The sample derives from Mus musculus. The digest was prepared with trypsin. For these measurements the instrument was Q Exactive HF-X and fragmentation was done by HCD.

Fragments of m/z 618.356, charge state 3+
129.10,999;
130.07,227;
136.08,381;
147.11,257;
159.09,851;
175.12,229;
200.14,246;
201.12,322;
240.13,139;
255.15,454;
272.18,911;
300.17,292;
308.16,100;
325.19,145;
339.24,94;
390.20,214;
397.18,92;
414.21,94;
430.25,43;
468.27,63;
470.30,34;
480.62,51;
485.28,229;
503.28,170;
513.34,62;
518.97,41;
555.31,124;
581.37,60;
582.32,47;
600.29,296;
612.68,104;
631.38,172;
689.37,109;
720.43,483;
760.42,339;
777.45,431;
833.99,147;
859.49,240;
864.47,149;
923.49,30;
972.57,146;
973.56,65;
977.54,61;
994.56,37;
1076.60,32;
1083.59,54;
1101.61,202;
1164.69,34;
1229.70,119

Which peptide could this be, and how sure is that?
WLNPLKELVEKINEK
How sure: 99%

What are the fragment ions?
129.10 y1-18, 147.11 y1, 159.09 imm W, 272.18 a2, 300.17 b2, 325.19 internal LNP, 339.24 internal PLK, 390.20 y3, 397.18 b3-17, 414.21 b3, 430.25 y7(2+), 480.62 y12(3+), 503.28 y4, 581.37 internal PLKEL, 612.68 prec-17(3+), 631.38 y5, 720.43 y12(2+), 760.42 y6, 777.45 y13(2+), 833.99 y14(2+), 859.49 y7, 864.47 b7-17, 972.57 y8, 977.54 b8-17, 1101.61 y9, 1229.70 y10